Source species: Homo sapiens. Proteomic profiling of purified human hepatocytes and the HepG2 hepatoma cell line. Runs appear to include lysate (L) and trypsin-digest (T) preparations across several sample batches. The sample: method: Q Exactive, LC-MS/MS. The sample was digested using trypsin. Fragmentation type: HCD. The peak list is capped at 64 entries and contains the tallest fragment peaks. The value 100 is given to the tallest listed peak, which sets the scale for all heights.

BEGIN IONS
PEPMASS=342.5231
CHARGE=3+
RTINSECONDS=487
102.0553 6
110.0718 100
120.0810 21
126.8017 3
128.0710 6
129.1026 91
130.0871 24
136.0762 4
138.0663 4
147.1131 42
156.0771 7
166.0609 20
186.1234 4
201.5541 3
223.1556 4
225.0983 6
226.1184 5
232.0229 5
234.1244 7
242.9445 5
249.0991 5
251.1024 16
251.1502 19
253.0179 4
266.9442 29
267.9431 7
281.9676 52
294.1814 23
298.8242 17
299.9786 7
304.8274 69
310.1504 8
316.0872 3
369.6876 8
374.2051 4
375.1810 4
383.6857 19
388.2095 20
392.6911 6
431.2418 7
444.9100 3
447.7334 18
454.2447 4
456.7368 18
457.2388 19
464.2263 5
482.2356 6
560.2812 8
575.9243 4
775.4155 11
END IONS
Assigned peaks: 147.1131 = y1, 294.1814 = y2, 431.2418 = y3, 560.2812 = y4, 775.4155 = y6, 388.2095 = y6++, 456.7368 = y7++, 304.8274 = y7+++, 251.1502 = b2, 129.1026 = y1-H2O, 130.0871 = y1-NH3, 447.7334 = y7-H2O++, 223.1556 = a2, 482.2356 = HSKE internal, 102.0553 = Imm-E, 110.0718 = Imm-H, 120.0810 = Imm-F, 457.2388 = y7++ 13C
Suggested sequence: IHSKEHFK
Reliability: confident
Mods: none | Formula: C47H72N14O12 | Calculated mass: 1024.5454 Da | Error: +2.0 ppm | Bonds covered: 6 of 7 | Taxon: Homo sapiens | Precursor neutral mass: 1024.547 Da | Order taken from the database: S3-K4